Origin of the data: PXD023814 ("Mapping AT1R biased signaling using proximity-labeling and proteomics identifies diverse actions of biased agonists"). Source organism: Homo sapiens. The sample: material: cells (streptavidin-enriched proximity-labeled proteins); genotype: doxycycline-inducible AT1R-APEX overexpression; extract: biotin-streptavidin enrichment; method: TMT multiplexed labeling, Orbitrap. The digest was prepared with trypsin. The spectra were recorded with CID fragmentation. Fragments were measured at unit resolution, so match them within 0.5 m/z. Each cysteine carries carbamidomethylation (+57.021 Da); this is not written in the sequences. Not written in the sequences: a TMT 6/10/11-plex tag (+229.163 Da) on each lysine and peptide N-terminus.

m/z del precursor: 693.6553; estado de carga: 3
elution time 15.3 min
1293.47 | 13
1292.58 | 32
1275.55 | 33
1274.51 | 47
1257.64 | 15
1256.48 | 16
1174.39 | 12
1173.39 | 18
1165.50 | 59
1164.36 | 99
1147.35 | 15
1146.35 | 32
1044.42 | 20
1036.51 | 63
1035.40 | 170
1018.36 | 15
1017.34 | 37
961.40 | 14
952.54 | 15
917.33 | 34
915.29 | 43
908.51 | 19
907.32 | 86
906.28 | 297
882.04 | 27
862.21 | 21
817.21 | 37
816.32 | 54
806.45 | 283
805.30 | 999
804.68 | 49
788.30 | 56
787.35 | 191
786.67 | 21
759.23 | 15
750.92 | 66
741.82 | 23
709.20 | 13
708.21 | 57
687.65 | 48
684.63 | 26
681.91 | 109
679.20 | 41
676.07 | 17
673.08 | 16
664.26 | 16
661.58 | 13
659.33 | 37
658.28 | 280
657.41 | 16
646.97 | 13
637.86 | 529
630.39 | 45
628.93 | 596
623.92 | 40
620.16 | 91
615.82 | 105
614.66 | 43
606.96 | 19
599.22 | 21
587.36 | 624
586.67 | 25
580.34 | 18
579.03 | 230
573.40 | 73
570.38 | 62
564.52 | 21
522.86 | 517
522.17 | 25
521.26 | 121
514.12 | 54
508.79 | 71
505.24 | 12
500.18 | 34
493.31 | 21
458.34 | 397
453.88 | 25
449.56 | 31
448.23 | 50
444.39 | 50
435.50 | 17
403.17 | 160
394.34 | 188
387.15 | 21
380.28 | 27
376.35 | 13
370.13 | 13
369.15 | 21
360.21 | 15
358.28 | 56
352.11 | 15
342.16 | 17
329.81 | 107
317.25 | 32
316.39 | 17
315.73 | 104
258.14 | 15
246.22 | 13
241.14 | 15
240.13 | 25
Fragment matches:
m/z 317.25: y3
m/z 448.23: y4
m/z 708.21: y6
m/z 805.30: y7
m/z 403.17: y7++
m/z 906.28: y8
m/z 453.88: y8++
m/z 1035.40: y9
m/z 1164.36: y10
m/z 1292.58: y11
m/z 358.28: b1
m/z 521.26: b2
m/z 658.28: b3
m/z 329.81: b3++
m/z 787.35: b4
m/z 458.34: b5++
m/z 522.86: b6++
m/z 587.36: b7++
m/z 1274.51: b8
m/z 637.86: b8++
m/z 750.92: b10++
m/z 816.32: b11++
m/z 882.04: b12++
m/z 917.33: b13++
m/z 1017.34: y9-H2O
m/z 628.93: b8-H2O++
m/z 741.82: b10-H2O++
m/z 493.31: a2
m/z 630.39: a3
m/z 394.34: b4++ or y7-H2O++
m/z 579.03: y5 or b7-NH3++
m/z 522.17: b2 13C
m/z 659.33: b3 13C
m/z 709.20: y6 13C
m/z 806.45: y7 13C
m/z 907.32: y8 13C
m/z 1018.36: y9-H2O 13C
m/z 1036.51: y9 13C
m/z 1165.50: y10 13C
m/z 1275.55: b8 13C
m/z 1293.47: y11 13C
Putative peptide: QYHEQEETPEMMAAR
Probability: 99%
Competing matches: none close
Modifications: only the fixed ones | Molecular formula: C84[13C]4H136N23[15N]O30S2 | Theoretical neutral mass: 2077.9400 Da | Precursor error: +1.9 ppm | Explained intensity: 78% | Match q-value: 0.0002 | Protein match: Epidermal growth factor receptor kinase substrate 8 (EPS8, Q12929) | Residues: 251-265 | Protein's organism: Homo sapiens | Observed mass: 2077.944 Da